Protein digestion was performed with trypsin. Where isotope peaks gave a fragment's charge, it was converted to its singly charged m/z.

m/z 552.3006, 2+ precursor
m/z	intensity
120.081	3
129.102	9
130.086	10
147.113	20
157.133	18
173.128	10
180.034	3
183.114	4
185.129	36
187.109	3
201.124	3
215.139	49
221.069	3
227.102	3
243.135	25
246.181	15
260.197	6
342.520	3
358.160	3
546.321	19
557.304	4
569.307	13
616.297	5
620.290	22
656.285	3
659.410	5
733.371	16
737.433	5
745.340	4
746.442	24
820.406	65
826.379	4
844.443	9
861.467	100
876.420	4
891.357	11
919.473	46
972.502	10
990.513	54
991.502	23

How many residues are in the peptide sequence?
A total of 10 residues.

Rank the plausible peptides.
IEDSLSNVVK [very strong, 99%]

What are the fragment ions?
861.467 y8, 990.513 y9, 215.139 a2, 243.135 b2, 746.442 y7, 147.113 y1, 546.321 y5, 246.181 y2, 173.128 int. SL-CO, 972.502 y9-H2O, 130.086 y1-NH3, 129.102 y1-H2O, 844.443 y8-NH3, 659.410 y6, 183.114 int. SL-H2O, 358.160 b3, 201.124 int. SL